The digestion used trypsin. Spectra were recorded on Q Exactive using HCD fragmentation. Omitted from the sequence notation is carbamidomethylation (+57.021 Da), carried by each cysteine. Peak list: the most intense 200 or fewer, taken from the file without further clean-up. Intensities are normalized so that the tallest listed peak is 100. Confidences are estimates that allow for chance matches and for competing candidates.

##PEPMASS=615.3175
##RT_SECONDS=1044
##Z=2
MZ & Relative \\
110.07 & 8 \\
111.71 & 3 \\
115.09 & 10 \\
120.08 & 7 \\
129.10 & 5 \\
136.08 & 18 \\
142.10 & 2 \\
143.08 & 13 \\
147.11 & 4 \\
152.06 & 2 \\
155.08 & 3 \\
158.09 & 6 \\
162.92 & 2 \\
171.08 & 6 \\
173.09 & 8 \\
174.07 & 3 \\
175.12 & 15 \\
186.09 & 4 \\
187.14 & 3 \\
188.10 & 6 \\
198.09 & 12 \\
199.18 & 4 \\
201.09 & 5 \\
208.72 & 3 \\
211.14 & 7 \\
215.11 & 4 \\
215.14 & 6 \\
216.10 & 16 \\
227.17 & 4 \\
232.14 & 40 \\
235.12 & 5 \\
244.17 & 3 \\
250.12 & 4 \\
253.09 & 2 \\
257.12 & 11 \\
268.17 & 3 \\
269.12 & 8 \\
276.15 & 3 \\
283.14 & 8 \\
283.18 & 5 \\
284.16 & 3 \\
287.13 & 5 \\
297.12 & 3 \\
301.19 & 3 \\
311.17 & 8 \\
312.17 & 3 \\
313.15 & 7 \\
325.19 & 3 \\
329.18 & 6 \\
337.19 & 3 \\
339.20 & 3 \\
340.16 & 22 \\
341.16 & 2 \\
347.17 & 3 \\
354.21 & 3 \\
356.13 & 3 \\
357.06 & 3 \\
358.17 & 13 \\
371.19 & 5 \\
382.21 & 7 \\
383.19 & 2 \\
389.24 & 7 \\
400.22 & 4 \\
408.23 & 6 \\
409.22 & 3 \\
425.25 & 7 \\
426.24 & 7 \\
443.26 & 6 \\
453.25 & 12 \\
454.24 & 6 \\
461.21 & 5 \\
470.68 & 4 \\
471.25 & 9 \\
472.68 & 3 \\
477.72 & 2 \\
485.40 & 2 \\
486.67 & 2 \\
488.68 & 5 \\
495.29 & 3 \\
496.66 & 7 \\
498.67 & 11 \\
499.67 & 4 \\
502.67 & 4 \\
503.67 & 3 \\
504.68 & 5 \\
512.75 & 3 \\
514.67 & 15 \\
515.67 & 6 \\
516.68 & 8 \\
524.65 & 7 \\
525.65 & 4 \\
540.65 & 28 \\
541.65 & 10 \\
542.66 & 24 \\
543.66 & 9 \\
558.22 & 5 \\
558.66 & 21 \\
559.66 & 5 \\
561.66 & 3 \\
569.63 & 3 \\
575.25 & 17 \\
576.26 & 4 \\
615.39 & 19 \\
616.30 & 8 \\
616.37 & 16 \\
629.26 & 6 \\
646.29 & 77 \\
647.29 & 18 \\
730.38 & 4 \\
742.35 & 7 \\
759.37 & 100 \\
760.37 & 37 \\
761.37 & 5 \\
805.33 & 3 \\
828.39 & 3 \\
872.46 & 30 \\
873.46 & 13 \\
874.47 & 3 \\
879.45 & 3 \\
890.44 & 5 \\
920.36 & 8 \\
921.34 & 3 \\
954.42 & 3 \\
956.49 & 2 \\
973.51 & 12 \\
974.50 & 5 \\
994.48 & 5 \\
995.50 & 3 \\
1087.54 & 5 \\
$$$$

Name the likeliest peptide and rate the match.
AANTLIANNDGR
ID confidence: confident, 99%

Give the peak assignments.
115.09 a2, 143.08 b2, 158.09 y1-NH3, 175.12 y1, 186.09 internal AN, 187.14 internal TL-CO, 188.10 internal NT-CO, 198.09 internal NT-H2O, 199.18 internal LI-CO, 215.11 y2-NH3, 215.14 internal TL, 216.10 internal NT, 227.17 internal LI, 232.14 y2, 257.12 b3, 269.12 internal ANT-H2O, 287.13 internal ANT, 311.17 internal NTL-H2O, 329.18 internal NTL, 340.16 b4-H2O, 341.16 b4-H2O isotope, 347.17 y3, 358.17 b4, 400.22 internal ANTL, 443.26 a5, 453.25 b5-H2O, 461.21 y4, 471.25 b5, 558.22 y5-NH3, 575.25 y5, 576.26 y5 isotope, 629.26 y6-NH3, 646.29 y6, 647.29 y6 isotope, 742.35 y7-NH3, 759.37 y7, 760.37 y7 isotope, 761.37 y7 2nd isotope, 872.46 y8, 873.46 y8 isotope, 874.47 y8 2nd isotope, 956.49 y9-NH3, 973.51 y9, 974.50 y9 isotope, 1087.54 y10

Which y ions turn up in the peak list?
y1, y2, y3, y4, y5, y6, y7, y8, y9 and y10.